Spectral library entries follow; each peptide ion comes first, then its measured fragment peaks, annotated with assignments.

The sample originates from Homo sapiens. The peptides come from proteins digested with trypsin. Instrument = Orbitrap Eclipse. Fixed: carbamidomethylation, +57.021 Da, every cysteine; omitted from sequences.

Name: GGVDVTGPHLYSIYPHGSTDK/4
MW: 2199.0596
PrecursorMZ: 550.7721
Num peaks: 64
169.0976 59
187.1082 129 int VD-CO
214.1192 114 b3
215.1032 103 int VD
235.1196 38 int PH
272.1249 25 int GVD
322.6545 61 y6^2
329.1465 145 b4
362.1758 42 y7-H2O^2
371.1812 220 y7^2
400.2204 53 a5
428.2155 51 b5
452.7130 59 y8^2
506.2740 26
506.5858 25 y13^3
507.2427 113 y5
522.2632 66 y19^4
522.5138 101 y19^4 13C
529.2634 19 b6
538.9371 38 y14^3
539.2714 46 y14^3 13C
546.2706 32 p-H2O^4
546.5221 56 p-NH3^4
557.9443 164 y15^3
585.6240 22
591.6275 499 y16^3
595.2488 39 int PHGSTD
618.9811 26
624.6501 266 y17^3
624.9841 334 y17^3 13C
634.3036 28 y11^2
644.3024 106 y6
656.9899 54
657.3237 75
662.9946 999 y18^3
690.8459 19 y12^2
696.0156 66 y19^3
696.3499 100 y19^3 13C
720.3705 23
723.3450 33 y7-H2O
741.3559 441 y7
756.3705 30
759.3759 21 y13^2
807.9024 28 y14^2
808.4044 31 y14^2 13C
813.8849 26
814.3862 32
836.4131 45 y15^2
851.4447 30
863.9203 19
869.4551 45
883.4339 25
886.9374 122 y16^2
904.4199 78 y8
920.9328 43
952.4564 39
968.5240 27
970.4670 77
1032.5192 37
1065.5408 64
1083.5513 97
1104.5365 27 y10
1246.6156 67
1267.6011 25 y11
Est. probability: 99%

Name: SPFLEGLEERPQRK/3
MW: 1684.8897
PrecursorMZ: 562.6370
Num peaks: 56
157.0971 188 a2
181.5410 39
185.0920 154 b2
217.1334 69 int PF-CO
233.1648 72 int FL-CO
243.1339 12 int LE
245.1284 55 int PF
261.1597 38 int FL
314.1498 34 b3-H2O
332.1603 176 b3
342.7167 25 y5^2
343.1906 14
358.2124 19 int PFL
407.2380 106 y6^2
417.2495 38 a4
445.2445 63 b4
450.2506 13
471.7591 25 y7^2
483.2469 11
487.2551 12 int PFLE
489.2798 20
490.9280 35
492.7645 61
501.2754 92 y12^3
519.9387 50
527.9541 11
528.3011 24 y8^2
528.3251 31 y4
533.6263 412 y13^3
545.8219 14
548.2805 16
548.2996 17 y9-NH3^2
553.0439 11
556.6339 86 p-H2O^3
556.8122 408 y9^2
557.2861 113
574.2869 44 b5
604.8223 11
612.3284 70 y10-H2O^2
613.8276 152
621.3333 777 y10^2
668.8694 18 y11-H2O^2
669.3632 30 y11-NH3^2
677.8750 822 y11^2
687.3618 180
735.8881 14
742.4044 23 y12-H2O^2
742.8988 49 y12-NH3^2
751.4092 999 y12^2
756.4012 16
779.4048 18
799.9354 55 y13^2
873.4348 10 b8
899.4941 21
911.4822 21
925.4850 11 y7-NH3
Est. probability: 99%

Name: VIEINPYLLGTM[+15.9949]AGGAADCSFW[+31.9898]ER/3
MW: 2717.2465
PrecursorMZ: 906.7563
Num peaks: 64
175.1191 97 y1
181.5399 90
185.1650 369 a2
213.1600 364 b2
243.1342 71 int IE
261.1237 68 int PY
304.1619 103 y2
339.1667 70 int EIN-H2O
342.2028 530 b3
357.1773 101 int EIN
374.2080 124 int PYL
375.1671 65 int NPY
377.1494 62 int GTM[+15.9949]A
427.2921 67 a4
455.2871 208 b4
456.2459 82
458.6852 65 y6^2
487.2922 62 int PYLL
488.2511 108 int INPY
505.2052 86 y3-NH3
522.2314 204 y3
551.7173 69 y8^2
562.2298 72
569.3301 407 b5
601.3354 101
615.7468 81 y10^2
644.2574 117 y11^2
669.3002 206 y4
671.8584 113
679.7761 102 y12^2
700.4039 59
730.3781 84
753.2939 118 y13^2
756.3320 356 y5
773.4036 61
773.9053 78
803.8178 72 y14^2
808.9224 74
823.3233 86 y15-H2O^2
829.4466 245 b7
832.3286 446 y15^2
843.4623 102
879.8654 59 y16-H2O^2
888.8706 456 y16^2
900.7538 59 p-H2O^3
914.5357 58 a8
916.3631 510 y6
925.5052 63 b8-NH3
942.5305 550 b8
945.4125 111 y17^2
977.4774 71
1031.3901 923 y7
1055.6149 429 b9
1066.4657 109 y19-H2O^2
1075.4709 414 y19^2
1102.4270 999 y8
1112.6365 72 b10
1132.4922 99 y20^2
1173.4645 271 y9
1230.4861 449 y10
1287.5077 795 y11
1358.5448 466 y12
1505.5808 78 y13
1663.6493 137 y15
Est. probability: 90%

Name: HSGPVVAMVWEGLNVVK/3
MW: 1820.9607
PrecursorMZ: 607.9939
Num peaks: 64
159.0916 266 immonium W
181.5405 102
225.0428 33
225.0981 37 b2
239.0949 73
244.1655 117
246.1812 80 y2
285.1556 37 int GLN
286.1549 43 int VW
289.1581 68 b6^2
316.1291 67 int WE
324.6767 255 b7^2
345.2496 39 y3
354.7419 36
384.2242 43 int GLNV
390.1971 169 b8^2
439.7312 155 b9^2
455.2452 29
459.2924 90 y4
463.7499 45
464.2503 116 y8-NH3^2
472.7635 128 y8^2
478.2407 132 b5
500.2250 37
513.2665 31
522.2968 55 y9^2
529.2980 45
532.7708 79 b10^2
572.3763 53 y5
577.3090 285 b6
580.9608 80
586.9644 434
597.2922 41 b11^2
600.3347 64
601.3024 42
601.6390 107
629.3978 551 y6
630.3350 47 b7-H2O
632.2495 72
648.3460 695 b7
670.3297 39
699.3457 48
708.4763 113
713.4188 30
740.4297 51 y7-H2O
751.3915 46 a8
758.4401 513 y7
761.3755 44 b8-H2O
763.2896 32
767.9107 29
768.4124 41
779.3862 765 b8
788.9002 81 b15^2
798.4134 33
833.3929 34
850.4598 40 a9
857.3513 33
878.4543 564 b9
944.5189 999 y8
1043.5872 235 y9
1064.5267 69 b10
1110.4065 30
1174.6272 84 y10
1250.5973 30 b12
Est. probability: 99%